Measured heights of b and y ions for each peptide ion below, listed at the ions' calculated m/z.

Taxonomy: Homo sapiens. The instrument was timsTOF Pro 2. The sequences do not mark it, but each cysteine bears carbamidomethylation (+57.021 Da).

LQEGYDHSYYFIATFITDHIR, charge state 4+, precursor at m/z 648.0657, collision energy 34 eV
peak 242.150 / 44 <b2>; peak 377.714 / 269 <y6++>
peak 422.185 / 225 <b7++>; peak 425.262 / 402 <y3>
peak 428.214 / 119 <b4>; peak 451.248 / 204 <y7++>
peak 501.772 / 156 <y8++>; peak 537.291 / 113 <y9++>
peak 540.289 / 334 <y4>; peak 547.233 / 51 <b9++>
peak 593.833 / 239 <y10++>; peak 628.765 / 267 <b10++>
peak 641.337 / 999 <y5>; peak 667.367 / 89 <y11++>
peak 702.299 / 301 <b11++>; peak 748.898 / 22 <y12++>
peak 754.421 / 150 <y6>; peak 758.841 / 109 <b12++>
peak 873.946 / 162 <y14++>; peak 901.489 / 673 <y7>
peak 930.395 / 192 <b8>; peak 1002.537 / 526 <y8>
peak 1073.574 / 473 <y9>; peak 1093.458 / 117 <b9>
peak 1110.031 / 192 <y18++>; peak 1174.553 / 119 <y19++>
peak 1186.658 / 57 <y10>; peak 1256.522 / 136 <b10>
peak 1403.590 / 20 <b11>

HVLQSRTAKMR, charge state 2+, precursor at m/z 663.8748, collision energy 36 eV
peak 237.135 / 841 <b2>; peak 350.219 / 999 <b3>
peak 478.277 / 421 <b4>; peak 606.339 / 508 <y5>
peak 822.458 / 79 <b7>; peak 977.531 / 727 <y8>
peak 1090.615 / 535 <y9>; peak 1189.683 / 683 <y10>

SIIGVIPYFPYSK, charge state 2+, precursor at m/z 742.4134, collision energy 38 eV
peak 234.145 / 238 <y2>; peak 314.207 / 133 <b3>
peak 371.229 / 258 <b4>; peak 397.208 / 151 <y3>
peak 470.297 / 155 <b5>; peak 494.261 / 65 <y4>
peak 583.381 / 121 <b6>; peak 641.329 / 136 <y5>
peak 804.393 / 181 <y6>; peak 843.497 / 70 <b8>
peak 901.445 / 999 <y7>; peak 990.566 / 48 <b9>
peak 1014.529 / 339 <y8>; peak 1113.598 / 66 <y9>
peak 1170.619 / 292 <y10>; peak 1283.703 / 111 <y11>

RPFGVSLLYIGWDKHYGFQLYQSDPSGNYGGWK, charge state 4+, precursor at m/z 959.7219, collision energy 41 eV
peak 379.221 / 659 <b7++>; peak 435.763 / 510 <b8++>
peak 447.235 / 454 <y4>; peak 458.251 / 87 <b4>
peak 483.227 / 628 <y9++>; peak 517.295 / 559 <b9++>
peak 540.741 / 375 <y10++>; peak 584.257 / 484 <y11++>
peak 602.348 / 39 <b11++>; peak 610.298 / 353 <y5>
peak 644.352 / 449 <b6>; peak 648.286 / 480 <y12++>
peak 695.388 / 436 <b12++>; peak 724.341 / 148 <y6>
peak 729.818 / 428 <y13++>; peak 752.901 / 340 <b13++>
peak 757.436 / 401 <b7>; peak 781.363 / 161 <y7>
peak 786.360 / 419 <y14++>; peak 850.389 / 497 <y15++>
peak 868.395 / 528 <y8>; peak 870.520 / 297 <b8>
peak 965.448 / 999 <y9>; peak 967.010 / 493 <b16++>
peak 1033.583 / 196 <b9>; peak 1033.966 / 323 <y18++>
peak 1069.055 / 262 <b18++>; peak 1080.474 / 122 <y10>
peak 1133.084 / 833 <b19++>; peak 1146.667 / 249 <b10>
peak 1167.506 / 288 <y11>; peak 1189.626 / 327 <b20++>
peak 1203.688 / 192 <b11>; peak 1271.157 / 222 <b21++>
peak 1295.565 / 266 <y12>; peak 1317.096 / 157 <y22++>
peak 1402.149 / 257 <y24++>; peak 1436.216 / 353 <b24++>
peak 1458.628 / 170 <y13>; peak 1571.713 / 240 <y14>
peak 1632.890 / 87 <b14>

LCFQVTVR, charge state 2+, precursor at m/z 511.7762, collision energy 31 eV
peak 274.122 / 432 <b2>; peak 274.187 / 298 <y2>
peak 375.235 / 521 <y3>; peak 421.190 / 283 <b3>
peak 474.303 / 496 <y4>; peak 602.362 / 322 <y5>
peak 648.317 / 163 <b5>; peak 749.365 / 191 <b6>
peak 749.430 / 999 <y6>; peak 909.461 / 687 <y7>

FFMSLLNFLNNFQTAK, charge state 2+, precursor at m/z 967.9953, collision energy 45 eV
peak 295.144 / 858 <b2>; peak 319.198 / 755 <y3>
peak 426.185 / 440 <b3>; peak 447.256 / 732 <y4>
peak 513.217 / 464 <b4>; peak 594.325 / 684 <y5>
peak 626.301 / 999 <b5>; peak 708.367 / 566 <y6>
peak 739.385 / 897 <b6>; peak 822.410 / 621 <y7>
peak 853.428 / 362 <b7>; peak 935.495 / 440 <y8>
peak 1000.496 / 684 <b8>; peak 1082.563 / 393 <y9>
peak 1196.606 / 322 <y10>; peak 1309.690 / 401 <y11>
peak 1422.774 / 212 <y12>; peak 1488.734 / 260 <b12>

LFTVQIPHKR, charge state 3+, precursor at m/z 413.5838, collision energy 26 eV
peak 269.166 / 389 <y4++>; peak 362.207 / 438 <b3>
peak 439.272 / 460 <y7++>; peak 440.273 / 281 <y3>
peak 489.796 / 517 <y8++>; peak 537.326 / 670 <y4>
peak 563.330 / 775 <y9++>; peak 589.334 / 150 <b5>
peak 650.410 / 273 <y5>; peak 778.468 / 999 <y6>
peak 877.537 / 120 <y7>; peak 978.584 / 210 <y8>

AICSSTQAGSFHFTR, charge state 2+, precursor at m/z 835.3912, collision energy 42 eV
peak 345.159 / 911 <b3>; peak 423.235 / 488 <y3>
peak 432.191 / 999 <b4>; peak 560.294 / 663 <y4>
peak 620.271 / 344 <b6>; peak 707.362 / 519 <y5>
peak 794.394 / 408 <y6>; peak 851.416 / 320 <y7>
peak 876.388 / 464 <b9>; peak 922.453 / 408 <y8>
peak 1110.488 / 519 <b11>; peak 1151.559 / 200 <y10>
peak 1238.591 / 72 <y11>; peak 1247.547 / 591 <b12>
peak 1325.623 / 168 <y12>

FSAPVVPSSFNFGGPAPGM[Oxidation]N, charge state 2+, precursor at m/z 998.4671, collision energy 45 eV
peak 280.096 / 666 <y2>; peak 434.170 / 500 <y4>
peak 502.266 / 444 <b5>; peak 601.334 / 999 <b6>
peak 602.260 / 527 <y6>; peak 659.282 / 659 <y7>
peak 698.387 / 368 <b7>; peak 716.303 / 611 <y8>
peak 785.419 / 326 <b8>; peak 863.372 / 389 <y9>
peak 872.451 / 611 <b9>; peak 977.415 / 534 <y10>
peak 1019.520 / 76 <b10>; peak 1124.483 / 548 <y11>
peak 1133.563 / 527 <b11>; peak 1280.631 / 423 <b12>
peak 1337.652 / 361 <b13>; peak 1394.674 / 395 <b14>
peak 1395.600 / 416 <y14>; peak 1494.668 / 354 <y15>
peak 1562.764 / 270 <b16>

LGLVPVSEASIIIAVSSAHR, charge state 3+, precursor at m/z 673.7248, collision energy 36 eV
peak 284.197 / 288 <b3>; peak 383.215 / 291 <y3>
peak 383.265 / 277 <b4>; peak 420.738 / 260 <y8++>
peak 470.247 / 258 <y4>; peak 477.280 / 182 <y9++>
peak 557.279 / 266 <y5>; peak 612.857 / 176 <y12++>
peak 656.347 / 548 <y6>; peak 677.378 / 330 <y13++>
peak 720.894 / 249 <y14++>; peak 727.385 / 243 <y7>
peak 795.461 / 171 <b8>; peak 818.954 / 999 <y16++>
peak 840.469 / 725 <y8>; peak 866.498 / 176 <b9>
peak 868.489 / 190 <y17++>; peak 953.530 / 50 <b10>
peak 953.541 / 271 <y19++>; peak 953.553 / 207 <y9>
peak 1066.614 / 106 <b11>; peak 1066.637 / 179 <y10>
peak 1153.669 / 165 <y11>; peak 1179.698 / 50 <b12>
peak 1224.706 / 249 <y12>; peak 1353.749 / 62 <y13>
peak 1440.781 / 154 <y14>